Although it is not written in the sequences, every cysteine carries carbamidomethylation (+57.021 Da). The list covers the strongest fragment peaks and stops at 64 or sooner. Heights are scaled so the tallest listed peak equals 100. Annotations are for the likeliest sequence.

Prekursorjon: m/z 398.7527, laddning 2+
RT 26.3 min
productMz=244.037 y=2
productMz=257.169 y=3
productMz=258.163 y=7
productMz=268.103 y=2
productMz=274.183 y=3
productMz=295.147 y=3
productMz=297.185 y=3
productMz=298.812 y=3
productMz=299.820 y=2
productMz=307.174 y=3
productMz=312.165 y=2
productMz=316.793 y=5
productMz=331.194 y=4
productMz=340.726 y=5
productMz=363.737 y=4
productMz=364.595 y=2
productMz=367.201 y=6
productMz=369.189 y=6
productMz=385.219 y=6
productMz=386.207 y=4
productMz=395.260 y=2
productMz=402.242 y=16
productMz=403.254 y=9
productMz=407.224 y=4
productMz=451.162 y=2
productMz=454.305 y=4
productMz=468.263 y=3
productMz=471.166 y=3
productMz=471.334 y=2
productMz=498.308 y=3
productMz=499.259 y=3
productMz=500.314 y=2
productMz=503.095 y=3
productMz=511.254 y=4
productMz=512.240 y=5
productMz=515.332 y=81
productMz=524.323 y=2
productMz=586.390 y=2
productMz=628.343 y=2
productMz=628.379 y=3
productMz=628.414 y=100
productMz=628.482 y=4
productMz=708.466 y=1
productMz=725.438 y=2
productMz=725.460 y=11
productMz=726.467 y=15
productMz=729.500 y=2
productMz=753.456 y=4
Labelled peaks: y2 = 274.183, y3 = 402.242, y4 = 515.332, y4 2+ = 258.163, y5 = 628.414, y6 = 725.460, b4 = 395.260, y3-NH3 = 385.219, y4-NH3 = 498.308
Peptide call: APLLQVR
Probability: 60%
Competing matches: APILQVR, 35%
Mass alone cannot separate the I and L versions.

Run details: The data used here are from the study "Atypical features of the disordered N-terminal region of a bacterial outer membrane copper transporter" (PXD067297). The sample was sourced from Caulobacter vibrioides NA1000. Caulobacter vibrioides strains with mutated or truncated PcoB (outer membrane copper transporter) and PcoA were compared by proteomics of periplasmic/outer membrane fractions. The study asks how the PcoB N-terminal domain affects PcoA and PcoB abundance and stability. Sample details: strain: NA1000; medium: PYE. enzyme=trypsin. Spectra from timsTOF Pro.